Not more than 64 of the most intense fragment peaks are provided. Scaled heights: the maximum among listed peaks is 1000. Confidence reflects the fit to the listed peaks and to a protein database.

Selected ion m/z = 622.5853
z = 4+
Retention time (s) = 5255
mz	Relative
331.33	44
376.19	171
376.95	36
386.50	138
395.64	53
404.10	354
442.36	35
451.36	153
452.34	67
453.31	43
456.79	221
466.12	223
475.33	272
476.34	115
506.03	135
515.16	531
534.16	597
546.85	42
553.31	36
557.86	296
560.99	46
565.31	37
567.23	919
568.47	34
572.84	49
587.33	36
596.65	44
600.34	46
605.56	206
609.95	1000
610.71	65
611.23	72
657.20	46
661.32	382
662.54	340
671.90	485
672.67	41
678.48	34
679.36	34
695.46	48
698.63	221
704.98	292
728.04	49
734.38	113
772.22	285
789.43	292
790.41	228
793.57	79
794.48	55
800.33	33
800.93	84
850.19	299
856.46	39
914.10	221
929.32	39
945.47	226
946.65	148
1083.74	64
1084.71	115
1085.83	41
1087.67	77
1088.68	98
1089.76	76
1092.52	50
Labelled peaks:
y3 +SNR: 376.19
y4 +V: 475.33
y5 +W: 661.32
y5 2+: 331.33
y6 +Q: 789.43
y8 +GV: 945.47
y9 +F: 1092.52
y9 2+: 546.85
b1 +(+304.21)-H: 442.36
b5 2+: 605.56
b6 2+ +W: 698.63
b7 2+ +F: 772.22
b7 3+: 515.16
b8 2+ +G: 800.93
b8 3+: 534.16
b9 2+ +V: 850.19
b9 3+: 567.23
b11 3+ +QW: 671.90
b12 3+ +V: 704.98
y4 isotope: 476.34
y8 isotope: 946.65
Shortlist:
- (+304.21)-HGYK(+304.21)DWFGVQWVSNR (confidence 99%)
Modifications: a TMTpro tag on the N-terminus and a TMTpro tag on K4; Chemical formula: C104[13C]14H169N27[15N]4O28; Calculated monoisotopic mass: 2486.3104 Da; Cleavages seen: 9 of 14; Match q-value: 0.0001; Stretches of unproven order: G2-D5, S13-R15

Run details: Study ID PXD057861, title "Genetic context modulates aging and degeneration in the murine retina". Species of origin: Mus musculus. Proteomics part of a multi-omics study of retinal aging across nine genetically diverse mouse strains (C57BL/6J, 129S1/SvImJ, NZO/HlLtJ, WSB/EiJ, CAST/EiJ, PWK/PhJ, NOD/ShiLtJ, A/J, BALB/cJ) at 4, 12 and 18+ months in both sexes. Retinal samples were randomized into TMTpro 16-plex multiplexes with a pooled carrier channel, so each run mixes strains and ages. Recorded for this sample: material: retina; mixed conditions: nine mouse strains at 4, 12 and 18 months, both sexes, plus pooled carrier channel. The peptides come from proteins digested with trypsin. The mass spectrometer used was Orbitrap Eclipse, with CID as the fragmentation method. Fragment masses are of low resolution, good to about 0.5 m/z.